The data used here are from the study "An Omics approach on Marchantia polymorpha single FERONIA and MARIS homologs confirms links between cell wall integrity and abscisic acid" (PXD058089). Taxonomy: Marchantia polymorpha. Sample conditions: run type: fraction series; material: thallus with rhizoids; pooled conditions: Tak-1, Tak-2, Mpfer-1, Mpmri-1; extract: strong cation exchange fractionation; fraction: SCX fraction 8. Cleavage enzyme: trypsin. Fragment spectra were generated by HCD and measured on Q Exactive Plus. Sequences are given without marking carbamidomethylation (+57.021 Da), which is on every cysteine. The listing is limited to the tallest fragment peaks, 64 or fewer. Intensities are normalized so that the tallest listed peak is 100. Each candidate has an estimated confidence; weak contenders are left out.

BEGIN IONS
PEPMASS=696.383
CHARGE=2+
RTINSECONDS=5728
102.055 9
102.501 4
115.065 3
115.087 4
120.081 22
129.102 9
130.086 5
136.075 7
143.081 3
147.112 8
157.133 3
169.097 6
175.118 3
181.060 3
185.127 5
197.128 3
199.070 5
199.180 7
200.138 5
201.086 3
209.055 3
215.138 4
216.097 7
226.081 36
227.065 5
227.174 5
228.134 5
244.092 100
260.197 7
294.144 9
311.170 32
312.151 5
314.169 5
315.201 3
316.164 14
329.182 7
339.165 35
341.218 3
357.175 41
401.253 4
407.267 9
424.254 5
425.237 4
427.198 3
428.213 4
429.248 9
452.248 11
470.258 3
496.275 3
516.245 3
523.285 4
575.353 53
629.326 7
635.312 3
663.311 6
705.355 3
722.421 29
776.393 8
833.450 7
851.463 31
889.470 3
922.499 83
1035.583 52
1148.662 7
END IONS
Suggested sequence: ENILAEFPAFLK 99%
PTMs: none | Molecular formula: C67H102N14O18 | Calculated monoisotopic mass: 1390.7497 Da | Bonds covered: 9 of 11 | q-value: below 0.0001 | Stretches of unproven order: E1-N2, P8-A9
Peak identities:
- a(1), 102.055
- imm(F), 120.081
- y(1)-H2O, 129.102
- y(1)-NH3, 130.086
- y(1), 147.112
- int(LA-CO), 157.133
- int(PA), 169.097
- int(LA), 185.127
- int(IL-CO), 199.180
- int(NI-CO), 200.138
- int(AE), 201.086
- a(2), 216.097
- b(2)-H2O, 226.081
- b(2)-NH3, 227.065
- int(IL), 227.174
- int(NI), 228.134
- b(2), 244.092
- y(2), 260.197
- int(LAE), 314.169
- int(FPA), 316.164
- a(3), 329.182
- b(3)-H2O, 339.165
- int(NIL), 341.218
- b(3), 357.175
- y(3), 407.267
- int(PAFL), 429.248
- b(4)-H2O, 452.248
- b(4), 470.258
- b(5)-H2O, 523.285
- y(5), 575.353
- y(6), 722.421
- y(7)-H2O, 833.450
- y(7), 851.463
- y(8), 922.499
- y(9), 1035.583
- y(10), 1148.662